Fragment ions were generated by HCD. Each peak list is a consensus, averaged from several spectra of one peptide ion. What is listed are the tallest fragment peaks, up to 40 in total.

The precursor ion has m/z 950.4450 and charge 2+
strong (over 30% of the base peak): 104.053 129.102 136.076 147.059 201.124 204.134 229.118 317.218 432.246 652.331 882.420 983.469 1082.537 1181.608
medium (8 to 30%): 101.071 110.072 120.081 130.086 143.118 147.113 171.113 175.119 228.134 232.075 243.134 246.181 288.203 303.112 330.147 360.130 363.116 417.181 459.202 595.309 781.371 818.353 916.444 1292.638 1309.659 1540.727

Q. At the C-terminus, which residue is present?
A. K (lysine).

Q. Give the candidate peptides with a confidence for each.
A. DLMGC[Propionamide]QVVTTEGYDLGK - very high

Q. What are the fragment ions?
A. 983.469 (y_9) | 201.124 (a_2) | 1082.537 (y_10) | 229.118 (b_2) | 652.331 (y_6) | 204.134 (y_2) | 1181.608 (y_11) | 317.218 (y_3) | 432.246 (y_4) | 104.053 (imm(M)) | 882.420 (y_8) | 129.102 (y_1-H2O) | 136.076 (imm(Y)) | 781.371 (y_7) | 303.112 (int(C[Propionamide]Q)) | 147.113 (y_1) | 171.113 (int(LG)) | 143.118 (int(LG-CO)) | 101.071 (imm(Q)) | 417.181 (b_4) | 232.075 (int(GC[Propionamide])) | 360.130 (int(GC[Propionamide]Q)) | 818.353 (b_7) | 459.202 (int(GC[Propionamide]QV)) | 1309.659 (y_12) | 130.086 (y_1-NH3) | 1292.638 (y_12-NH3) | 363.116 (int(MGC[Propionamide])) | 1540.727 (y_14) | 595.309 (y_5) | 228.134 (int(QV))

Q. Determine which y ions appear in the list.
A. y1, y2, y3, y4, y5, y6, y7, y8, y9, y10, y11, y12 and y14.

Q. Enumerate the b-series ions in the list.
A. b2, b4 and b7.

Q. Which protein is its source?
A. Ribosome maturation factor RimM (rimM, P0A7X6), residues 110 to 126.

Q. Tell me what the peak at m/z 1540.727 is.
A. mz=1540.727; ion=y_14; description=the last 14 residues (GCQVVTTEGYDLGK), charge 1+